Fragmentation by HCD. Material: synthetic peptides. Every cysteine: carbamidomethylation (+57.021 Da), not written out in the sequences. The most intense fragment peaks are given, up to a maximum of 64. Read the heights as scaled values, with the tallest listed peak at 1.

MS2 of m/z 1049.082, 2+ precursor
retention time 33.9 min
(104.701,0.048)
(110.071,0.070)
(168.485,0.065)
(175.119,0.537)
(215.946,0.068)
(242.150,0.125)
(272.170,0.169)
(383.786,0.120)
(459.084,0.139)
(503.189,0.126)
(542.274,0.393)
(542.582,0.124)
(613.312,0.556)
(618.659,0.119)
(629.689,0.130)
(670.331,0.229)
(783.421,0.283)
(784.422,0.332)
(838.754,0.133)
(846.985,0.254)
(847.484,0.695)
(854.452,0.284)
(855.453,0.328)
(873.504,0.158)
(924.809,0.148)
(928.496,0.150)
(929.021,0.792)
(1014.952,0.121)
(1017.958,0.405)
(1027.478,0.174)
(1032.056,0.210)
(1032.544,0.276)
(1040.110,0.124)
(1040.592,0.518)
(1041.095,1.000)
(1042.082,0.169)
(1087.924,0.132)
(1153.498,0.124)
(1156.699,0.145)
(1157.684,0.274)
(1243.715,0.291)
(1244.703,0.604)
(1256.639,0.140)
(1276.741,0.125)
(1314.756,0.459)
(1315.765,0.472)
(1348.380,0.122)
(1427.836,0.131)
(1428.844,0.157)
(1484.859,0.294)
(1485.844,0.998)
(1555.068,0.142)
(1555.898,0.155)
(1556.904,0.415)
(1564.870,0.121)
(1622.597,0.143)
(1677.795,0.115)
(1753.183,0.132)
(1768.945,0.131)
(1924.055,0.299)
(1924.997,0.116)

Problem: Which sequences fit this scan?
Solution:
1. LQYHAGLASGLLNQQSLKR	99%

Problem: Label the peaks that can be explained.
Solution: H immonium (110.071), y1 (175.119), b2 (242.150), b4 (542.274), b5 (613.312), b6 (670.331), b7 (783.421), y16++ (846.985), b8 (854.452), y7 (873.504), y17++ (928.496), y10 (1156.699), y11 (1243.715), y12 (1314.756), y12 13C (1315.765), y13 (1427.836), y13 13C (1428.844), y14 (1484.859), y15 (1555.898)